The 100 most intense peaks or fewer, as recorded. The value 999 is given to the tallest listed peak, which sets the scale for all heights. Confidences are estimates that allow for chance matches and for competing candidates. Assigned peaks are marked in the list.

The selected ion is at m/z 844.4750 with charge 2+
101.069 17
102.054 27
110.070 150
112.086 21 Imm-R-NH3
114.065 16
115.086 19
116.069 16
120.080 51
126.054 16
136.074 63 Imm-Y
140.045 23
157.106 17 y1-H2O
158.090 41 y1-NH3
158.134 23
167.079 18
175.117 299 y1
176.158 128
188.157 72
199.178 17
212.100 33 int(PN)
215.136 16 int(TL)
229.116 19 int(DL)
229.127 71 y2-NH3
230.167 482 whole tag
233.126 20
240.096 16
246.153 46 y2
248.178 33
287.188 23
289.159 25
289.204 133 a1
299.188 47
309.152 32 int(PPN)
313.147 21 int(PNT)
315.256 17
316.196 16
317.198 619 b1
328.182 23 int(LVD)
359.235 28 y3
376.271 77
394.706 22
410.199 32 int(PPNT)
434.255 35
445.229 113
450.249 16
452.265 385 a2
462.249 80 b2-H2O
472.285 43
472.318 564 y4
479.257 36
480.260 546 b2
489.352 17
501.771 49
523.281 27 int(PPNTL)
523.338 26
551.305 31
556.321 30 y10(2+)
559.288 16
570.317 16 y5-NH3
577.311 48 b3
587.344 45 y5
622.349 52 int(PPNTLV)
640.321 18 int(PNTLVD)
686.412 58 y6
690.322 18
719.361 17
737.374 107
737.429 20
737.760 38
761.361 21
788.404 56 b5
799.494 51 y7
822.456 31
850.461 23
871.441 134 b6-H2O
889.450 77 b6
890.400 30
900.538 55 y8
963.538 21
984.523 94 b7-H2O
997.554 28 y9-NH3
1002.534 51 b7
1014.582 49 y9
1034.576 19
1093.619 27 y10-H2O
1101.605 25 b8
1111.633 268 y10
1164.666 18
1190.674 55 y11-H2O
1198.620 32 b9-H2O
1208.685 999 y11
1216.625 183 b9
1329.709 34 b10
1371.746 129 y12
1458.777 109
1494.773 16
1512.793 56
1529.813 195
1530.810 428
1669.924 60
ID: [+229.1629]-SYPPNTLVDLIAR (confidence 99%)
Mass error: -9.1 ppm
Intensity explained: 71%
Backbone bonds with an ion: 12 of 12
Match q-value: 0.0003
Residues the ladder does not order: none

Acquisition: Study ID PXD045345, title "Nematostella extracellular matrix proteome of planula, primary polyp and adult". The biological material was derived from Nematostella vectensis. Conditions of this sample: material: decellularized mesoglea (extracellular matrix). Peptides were generated by digestion with trypsin. Analysis was carried out on Q Exactive.